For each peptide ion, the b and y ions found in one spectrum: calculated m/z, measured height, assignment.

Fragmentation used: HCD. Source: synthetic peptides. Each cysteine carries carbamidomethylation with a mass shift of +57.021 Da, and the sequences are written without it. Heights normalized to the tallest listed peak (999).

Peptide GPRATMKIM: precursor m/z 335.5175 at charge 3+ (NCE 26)
150.058/999 y1|156.095/341 b3++|
242.137/282 b5++|263.142/423 y2|
311.183/646 b3|371.705/141 b7++|
382.220/423 b4|391.237/928 y3|
425.736/517 y7++|428.247/729 b8++|
474.262/517 y8++|483.267/493 b5|
522.278/799 y4|614.308/635 b6|
742.403/423 b7

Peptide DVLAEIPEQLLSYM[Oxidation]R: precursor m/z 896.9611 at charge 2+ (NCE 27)
215.103/90 b2|322.154/20 y2|
328.187/200 b3|399.224/170 b4|
485.218/30 y3|528.266/500 b5|
572.250/120 y4|576.790/100 y9++|
633.332/50 y10++|641.350/150 b6|
685.334/50 y5|798.418/30 y6|
926.476/20 y7|1055.519/20 y8|
1108.589/20 b10|1152.572/999 y9|
1221.672/10 b11|1265.656/110 y10|
1394.698/70 y11|1465.736/30 y12

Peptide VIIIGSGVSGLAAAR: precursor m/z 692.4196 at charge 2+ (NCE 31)
175.119/30 y1|213.160/719 b2|
246.156/20 y2|317.193/30 y3|
326.244/420 b3|388.230/40 y4|
439.328/20 b4|496.349/10 b5|
529.801/30 y12++|558.336/100 y6|
640.403/20 b7|645.368/280 y7|
744.436/70 y8|801.458/210 y9|
888.490/250 y10|945.511/999 y11|
1058.595/450 y12|1171.679/190 y13

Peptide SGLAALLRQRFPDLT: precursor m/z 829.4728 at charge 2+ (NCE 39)
120.066/30 y1|145.061/50 b2|
233.150/40 y2|258.145/639 b3|
329.182/290 b4|400.219/250 b5|
445.229/60 y4|513.303/80 b6|
533.828/260 b10++|592.298/30 y5|
607.362/40 b11++|626.387/20 b7|
665.385/30 y11++|713.402/999 b13++|
748.399/40 y6|769.944/50 b14++|
782.488/60 b8|876.457/60 y7|
910.547/20 b9

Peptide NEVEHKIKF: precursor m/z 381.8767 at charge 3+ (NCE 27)
166.086/460 y1|244.093/180 b2|
268.184/50 y4++|294.181/320 y2|
336.713/450 y5++|343.161/30 b3|
401.235/430 y6++|407.265/170 y3|
450.769/999 y7++|515.290/340 y8++|
535.360/160 y4|672.419/250 y5|
801.462/90 y6

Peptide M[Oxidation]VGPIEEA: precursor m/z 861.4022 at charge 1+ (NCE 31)
247.111/999 b2|304.133/799 b3|
348.140/270 y3|514.269/589 b5|
558.277/819 y5|615.298/979 y6|
643.312/300 b6|772.355/160 b7

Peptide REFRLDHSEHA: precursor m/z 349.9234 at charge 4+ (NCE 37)
227.114/400 y2|270.124/10 y7+++|
286.151/340 b2|290.627/20 y5++|
295.164/440 b4++|318.835/30 b7+++|
347.846/10 b8+++|351.706/90 b5++|
356.156/40 y3|409.219/999 b6++|
433.219/160 b3|443.188/60 y4|
477.749/70 b7++|521.265/30 b8++

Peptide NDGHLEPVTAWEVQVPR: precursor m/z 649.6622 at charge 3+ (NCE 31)
175.119/100 y1|230.077/30 b2|
272.172/490 y2|299.687/30 y5++|
333.646/20 b6++|371.240/320 y3|
382.172/170 b7++|424.158/160 b4|
431.706/30 b8++|457.248/70 y7++|
499.299/599 y4|517.749/60 b10++|
537.242/200 b5|598.367/999 y5|
610.788/60 b11++|666.284/779 b6|
675.310/60 b12++|727.410/929 y6|
763.337/100 b7|862.405/230 b8|
913.489/579 y7|963.453/90 b9|
984.526/190 y8|1034.490/360 b10|
1085.574/150 y9|1220.569/60 b11|
1349.612/40 b12

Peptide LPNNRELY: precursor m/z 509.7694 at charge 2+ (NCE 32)
182.081/210 y1|211.144/70 b2|
295.165/30 y2|362.690/260 b6++|
419.233/20 b7++|453.227/999 y7++|
580.309/30 y4|595.331/10 b5|
694.352/170 y5|724.374/240 b6|
808.395/749 y6|837.458/50 b7|
905.448/729 y7

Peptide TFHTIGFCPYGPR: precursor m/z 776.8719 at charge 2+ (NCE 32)
175.119/60 y1|249.123/30 b2|
272.172/70 y2|329.193/60 y3|
386.182/450 b3|487.230/200 b4|
589.309/310 y5|600.314/40 b5|
652.814/450 y11++|657.336/30 b6|
726.348/30 y12++|749.340/140 y6|
804.404/30 b7|896.408/150 y7|
953.430/999 y8|964.435/60 b8|
1066.514/749 y9|1167.562/999 y10|
1304.620/190 y11

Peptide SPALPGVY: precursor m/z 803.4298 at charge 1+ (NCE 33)
182.081/60 y1|185.092/150 b2|
256.129/999 b3|281.150/140 y2|
338.171/50 y3|369.213/220 b4|
435.224/919 y4|466.266/20 b5|
523.287/30 b6|548.308/70 y5|
622.356/50 b7

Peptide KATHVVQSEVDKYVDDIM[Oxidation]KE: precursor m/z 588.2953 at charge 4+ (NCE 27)
148.060/750 y1|269.161/416 b5++|
276.155/333 y2|318.695/832 b6++|
382.724/583 b7++|423.191/250 y3|
438.246/583 b4|490.762/333 b9++|
495.928/166 b13+++|514.734/83 y8++|
536.275/250 y4|537.314/750 b5|
540.296/83 b10++|567.293/166 b15+++|
578.781/250 y9++|597.809/250 b11++|
605.635/333 b16+++|636.295/83 y10++|
636.383/333 b6|651.302/250 y5|
661.857/83 b12++|685.829/333 y11++|
741.360/333 y19+++|743.388/166 b13++|
750.350/166 y12++|764.441/83 b7|
766.329/500 y6|793.866/999 y13++|
857.896/666 y14++|865.397/250 y7|
907.430/250 y15++|907.950/416 b16++|
964.492/83 b17++|1028.460/166 y8

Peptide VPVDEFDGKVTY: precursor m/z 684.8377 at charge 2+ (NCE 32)
182.081/360 y1|197.128/999 b2|
283.129/779 y2|296.197/130 b3|
382.197/40 y3|411.224/170 b4|
494.243/200 b9++|510.292/60 y4|
540.266/170 b5|543.777/50 b10++|
567.314/210 y5|594.301/70 b11++|
635.304/569 y11++|682.341/150 y6|
687.335/90 b6|802.362/220 b7|
829.409/190 y7|859.383/110 b8|
958.452/100 y8|987.478/400 b9|
1073.479/340 y9|1086.547/90 b10|
1172.547/170 y10|1269.600/40 y11

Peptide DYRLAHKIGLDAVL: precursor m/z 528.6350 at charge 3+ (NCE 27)
132.102/300 y1|231.170/50 y2|
435.199/10 b3|442.741/20 b7++|
499.283/10 b8++|527.793/10 b9++|
584.335/40 b10++|619.320/40 b5|
641.849/90 b11++|677.367/999 b12++|
726.902/619 b13++|756.379/70 b6